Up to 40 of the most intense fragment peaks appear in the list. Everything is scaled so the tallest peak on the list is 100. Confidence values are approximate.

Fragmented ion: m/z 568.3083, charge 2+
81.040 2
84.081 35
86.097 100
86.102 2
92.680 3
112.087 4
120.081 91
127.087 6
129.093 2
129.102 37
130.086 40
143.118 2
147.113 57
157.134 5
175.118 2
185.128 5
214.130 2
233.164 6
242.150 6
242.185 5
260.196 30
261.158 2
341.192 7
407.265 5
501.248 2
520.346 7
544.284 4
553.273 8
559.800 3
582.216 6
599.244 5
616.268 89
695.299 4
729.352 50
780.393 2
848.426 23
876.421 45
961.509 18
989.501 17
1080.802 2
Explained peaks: 147.113 [y1], 260.196 [y2], 407.265 [y3], 520.346 [y4], 214.130 [b1], 616.268 [b5], 729.352 [b6], 876.421 [b7], 989.501 [b8], 129.102 [y1-H2O], 130.086 [y1-NH3], 242.185 [y2-H2O], 599.244 [b5-NH3], 848.426 [a7], 961.509 [a8], 559.800 [parent-NH3++], 233.164 [int. LF-CO], 261.158 [int. LF], 84.081 [imm. K-NH3], 86.097 [imm. L/I], 112.087 [imm. R-NH3], 120.081 [imm. F]
Best match: (cam)-REGTDLFLK - 60%; else RE(cam)GTDLFLK - 20%
Observed mass: 1134.602 Da

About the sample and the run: Sample conditions: method: data-dependent acquisition. Digestion was done with trypsin. Fragmentation technique: HCD.